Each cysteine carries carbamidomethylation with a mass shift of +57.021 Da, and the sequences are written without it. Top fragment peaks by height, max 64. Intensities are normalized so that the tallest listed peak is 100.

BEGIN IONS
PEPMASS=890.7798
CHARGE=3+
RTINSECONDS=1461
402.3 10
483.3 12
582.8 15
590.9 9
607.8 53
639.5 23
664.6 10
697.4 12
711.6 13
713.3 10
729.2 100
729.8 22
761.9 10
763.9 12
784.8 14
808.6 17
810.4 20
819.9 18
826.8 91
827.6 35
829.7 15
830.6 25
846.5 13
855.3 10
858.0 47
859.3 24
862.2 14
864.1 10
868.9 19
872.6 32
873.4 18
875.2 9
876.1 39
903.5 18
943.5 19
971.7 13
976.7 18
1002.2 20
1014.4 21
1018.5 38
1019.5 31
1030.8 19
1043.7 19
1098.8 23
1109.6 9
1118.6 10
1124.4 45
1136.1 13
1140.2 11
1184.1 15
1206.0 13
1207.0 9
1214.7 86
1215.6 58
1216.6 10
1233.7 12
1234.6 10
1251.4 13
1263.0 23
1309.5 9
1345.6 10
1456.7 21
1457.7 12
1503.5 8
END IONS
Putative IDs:
  LQKQDGDRDSALEPVN(deam)GEVTDAALK (80%)
  LQKQDGDR(cit)DSALEPVNGEVTDAALK (5%)
These differ only in where the modification sits.
Source protein: Family with sequence similarity 169, member A (Fam169a, A0A8I6G2A6)
Protein positions: 414-438
Neutral mass: 2669.318 Da
Fragment assignments under the best match:
- y14++ or b13++, 729.2
- b15++, 826.8
- y12 or b11, 1214.7
- y12++ or b11++, 607.8
- y10, 1018.5
- y10 isotope, 1019.5
- b24++, 1263.0
- b13 or y14, 1456.7
- y18++, 943.5
- y9, 903.5
- y8, 846.5
- y4, 402.3
- b12++, 664.6

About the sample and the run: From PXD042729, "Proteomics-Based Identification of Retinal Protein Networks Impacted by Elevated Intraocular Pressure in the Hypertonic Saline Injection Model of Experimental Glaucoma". Sample origin: Rattus norvegicus. The sample: strain: Brown Norway; material: retina; health: ocular hypertension; treatment: hypertonic saline episcleral vein injection; time: 3 weeks after ocular hypertension. Protein digestion was performed with trypsin. For these measurements the instrument was LTQ Orbitrap Velos. Low-resolution MS/MS; allow 0.5 m/z on fragment masses.